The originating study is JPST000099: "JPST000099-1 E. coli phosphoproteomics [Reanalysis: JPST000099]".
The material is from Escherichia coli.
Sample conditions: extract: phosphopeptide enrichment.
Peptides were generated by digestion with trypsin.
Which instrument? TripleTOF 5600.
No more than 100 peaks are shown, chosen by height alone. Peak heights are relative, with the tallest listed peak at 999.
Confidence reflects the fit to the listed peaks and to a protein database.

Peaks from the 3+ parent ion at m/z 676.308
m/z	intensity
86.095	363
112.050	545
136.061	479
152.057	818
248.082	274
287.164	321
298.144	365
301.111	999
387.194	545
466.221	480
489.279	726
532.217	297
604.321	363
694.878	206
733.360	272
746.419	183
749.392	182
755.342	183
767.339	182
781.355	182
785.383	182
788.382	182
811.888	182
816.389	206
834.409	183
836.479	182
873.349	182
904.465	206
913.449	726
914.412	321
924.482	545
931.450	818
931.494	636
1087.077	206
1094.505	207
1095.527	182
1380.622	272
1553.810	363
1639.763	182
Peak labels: y5 at 489.28 | y6 +D at 604.32 | y7 +E at 733.36 | y8 +T at 834.41 | y9 +P at 931.45 | y9^2 at 466.22 | y10 +Y at 1094.51 | y13 +GND at 1380.62 | b4 at 387.19 | y8-H2O at 816.39 | y9-H2O at 913.45 | y9-NH3 at 914.41 | y14-H2O^2 at 755.34 | y15-H2O^2 at 811.89 | b3-H2O at 298.14 | Imm-L/I at 86.10
Best hit: DSLAIFGNDYPTEDGTGVR, probable
Chemical formula: C87H131N23O33 | Theoretical neutral mass: 2025.9280 Da | Backbone bonds with an ion: 8 of 18 | Protein's organism: Escherichia coli | Order not shown by the fragments: D1-A4, I5-F6, G7-D9, G15-R19